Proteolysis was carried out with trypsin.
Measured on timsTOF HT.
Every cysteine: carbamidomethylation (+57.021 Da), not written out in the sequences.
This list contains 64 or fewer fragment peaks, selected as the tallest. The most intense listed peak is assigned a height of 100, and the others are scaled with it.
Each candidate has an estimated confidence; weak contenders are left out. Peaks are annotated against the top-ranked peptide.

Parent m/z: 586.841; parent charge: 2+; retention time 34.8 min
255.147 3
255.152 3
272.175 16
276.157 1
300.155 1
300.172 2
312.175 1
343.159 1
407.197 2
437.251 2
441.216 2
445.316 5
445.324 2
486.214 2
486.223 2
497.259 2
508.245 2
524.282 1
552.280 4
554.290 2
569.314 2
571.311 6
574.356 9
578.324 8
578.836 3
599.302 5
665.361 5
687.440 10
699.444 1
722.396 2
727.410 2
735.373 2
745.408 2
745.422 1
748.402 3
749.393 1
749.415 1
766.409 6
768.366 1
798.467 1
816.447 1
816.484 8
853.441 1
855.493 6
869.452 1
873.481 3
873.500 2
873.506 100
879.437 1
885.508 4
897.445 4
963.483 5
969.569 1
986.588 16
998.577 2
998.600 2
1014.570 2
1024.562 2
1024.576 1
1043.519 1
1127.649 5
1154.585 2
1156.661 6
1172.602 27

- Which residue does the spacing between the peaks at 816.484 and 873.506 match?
  Delta = 57.022; match: glycine (G) (residue mass 57.021).

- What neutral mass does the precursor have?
  1171.667 Da = 2 × (m/z − 1.00728).

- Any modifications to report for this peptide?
  None to report.

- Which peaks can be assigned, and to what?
  445.316 is y4 | 574.356 is y5 | 687.440 is y6 | 816.484 is y7 | 873.506 is y8 | 437.251 is y8(2+) | 986.588 is y9 | 300.172 is b2 | 798.467 is y7-H2O | 855.493 is y8-H2O | 969.569 is y9-NH3 | 272.175 is a2 | 578.324 is prec-NH3(2+) | 300.155 is internal-IGE

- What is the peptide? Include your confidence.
  WIGEIEGLKK
Estimated confidence: 0.99

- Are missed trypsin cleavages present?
  Total missed: 1 (after K9).

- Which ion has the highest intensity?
  m/z 873.506 is labelled y8, which refers to the last 8 residues (GEIEGLKK), charge 1+.

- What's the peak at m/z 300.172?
  Ion b2 is the peak at m/z 300.172: the first 2 residues (WI), charge 1+.